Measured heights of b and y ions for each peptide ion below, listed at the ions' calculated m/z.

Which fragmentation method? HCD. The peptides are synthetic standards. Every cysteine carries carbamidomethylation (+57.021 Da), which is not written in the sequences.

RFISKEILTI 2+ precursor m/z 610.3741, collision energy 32
132.102 237 y_1
233.150 762 y_2
304.177 34 b_2
346.234 51 y_3
381.219 423 b_6^2
417.261 288 b_3
437.761 999 b_7^2
494.303 406 b_8^2
504.293 254 b_4
544.827 271 b_9^2
632.388 423 b_5
761.430 948 b_6
874.515 610 b_7
987.599 474 b_8

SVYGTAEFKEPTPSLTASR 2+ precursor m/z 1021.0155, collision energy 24
175.119 60 y_1
187.108 50 b_2
407.193 30 b_4
434.236 40 y_4
508.240 50 b_5
579.277 40 b_6
667.359 30 y_12^2
708.320 140 b_7
731.405 200 y_7
731.880 40 y_13^2
767.399 70 y_14^2
817.923 30 y_15^2
846.434 150 y_16^2
855.388 120 b_8
927.965 490 y_17^2
929.505 999 y_9
977.499 30 y_18^2
983.483 110 b_9
1058.548 589 y_10
1112.526 509 b_10
1186.643 300 y_11
1310.626 90 b_12
1333.711 270 y_12
1462.754 160 y_13
1533.791 50 y_14
1691.860 40 y_16
1708.843 30 b_16
1854.923 40 y_17

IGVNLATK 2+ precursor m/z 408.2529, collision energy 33
147.113 290 y_1
171.113 160 b_2
248.160 220 y_2
270.181 20 b_3
319.198 240 y_3
384.224 130 b_4
432.282 140 y_4
546.325 230 y_5
645.393 170 y_6
702.414 999 y_7

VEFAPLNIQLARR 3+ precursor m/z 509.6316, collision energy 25
229.118 210 b_2
376.187 30 b_3
540.835 250 y_9^2
576.354 160 y_10^2
649.888 999 y_11^2
714.410 180 y_12^2

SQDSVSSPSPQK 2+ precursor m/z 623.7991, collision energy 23
147.113 80 y_1
216.098 639 b_2
331.125 270 b_3
372.224 170 y_3
418.157 150 b_4
459.256 40 y_4
516.254 20 y_10^2
517.225 200 b_5
556.309 320 y_5
580.283 60 y_11^2
604.257 90 b_6
643.341 320 y_6
691.289 70 b_7
730.373 999 y_7
788.342 20 b_8
829.441 220 y_8
875.374 70 b_9
916.473 300 y_9
1031.500 989 y_10
1100.485 60 b_11

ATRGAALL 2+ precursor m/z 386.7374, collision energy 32
132.102 410 y_1
173.092 10 b_2
245.186 60 y_2
329.193 60 b_3
386.215 40 b_4
457.252 160 b_5
528.289 999 b_6
600.383 10 y_6
641.373 410 b_7
701.430 10 y_7

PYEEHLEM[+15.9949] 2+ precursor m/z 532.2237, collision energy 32
166.053 999 y_1
261.123 60 b_2
295.096 40 y_2
328.637 50 b_5^2
390.166 40 b_3
408.180 40 y_3
449.701 80 b_7^2
519.209 30 b_4
545.239 50 y_4
656.267 170 b_5
674.281 30 y_5
769.352 50 b_6
803.324 90 y_6
966.387 130 y_7

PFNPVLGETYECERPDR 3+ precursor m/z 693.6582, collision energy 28
175.119 80 y_1
245.128 290 b_2
359.171 370 b_3
387.199 20 y_3
416.690 10 y_6^2
456.224 20 b_4
543.300 20 y_4
555.293 20 b_5
613.267 30 y_9^2
668.377 20 b_6
677.788 20 y_10^2
706.299 260 y_11^2
762.841 210 y_12^2
812.375 90 y_13^2
860.902 999 y_14^2
917.923 549 y_15^2
991.457 170 y_16^2

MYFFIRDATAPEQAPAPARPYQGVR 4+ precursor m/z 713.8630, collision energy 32
175.119 110 y_1
295.111 160 b_2
404.560 40 y_11^3
442.180 50 b_3
473.764 10 y_8^2
522.291 140 y_9^2
546.290 200 y_15^3
557.809 50 y_10^2
569.969 20 y_16^3
573.276 10 b_9^2
606.336 999 y_11^2
641.854 360 y_12^2
657.321 20 b_11^2
705.884 539 y_13^2
717.707 30 y_20^3
719.383 50 y_6
755.401 70 y_21^3
770.405 210 y_14^2
804.424 140 y_22^3
818.931 559 y_15^2
821.390 20 b_14^2
853.447 450 y_23^3
854.450 310 y_16^2
858.433 30 b_6
904.974 20 y_17^2
907.801 110 y_24^3
940.492 40 y_18^2
973.460 20 b_7
1044.497 30 b_8
1145.545 70 b_9
1216.582 220 b_10
1442.677 20 b_12

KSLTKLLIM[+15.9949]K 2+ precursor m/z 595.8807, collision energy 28
147.113 312 y_1
216.134 187 b_2
294.148 625 y_2
329.218 125 b_3
407.232 250 y_3
430.266 125 b_4
488.317 125 y_8^2
520.316 250 y_4
522.828 250 b_9^2
531.833 999 y_9^2
558.361 187 b_5
633.400 312 y_5
671.445 125 b_6
761.495 250 y_6
784.529 250 b_7
862.543 437 y_7
897.613 500 b_8
975.627 375 y_8
1044.649 187 b_9
1062.659 812 y_9

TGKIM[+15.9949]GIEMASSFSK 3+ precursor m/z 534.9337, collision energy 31
147.113 150 y_1
159.076 120 b_2
234.145 250 y_2
287.171 60 b_3
302.660 80 b_6^2
313.661 40 y_6^2
359.202 70 b_7^2
379.181 70 y_7^2
381.213 200 y_3
400.255 80 b_4
423.723 150 b_8^2
468.245 250 y_4
489.243 40 b_9^2
547.291 200 b_5
555.277 829 y_5
604.312 490 b_6
626.314 999 y_6
717.396 250 b_7
722.862 50 y_13^2
751.373 110 y_14^2
757.355 649 y_7
846.439 290 b_8
886.398 609 y_8
977.479 50 b_9
999.482 20 y_9
1048.517 20 b_10
1056.503 30 y_10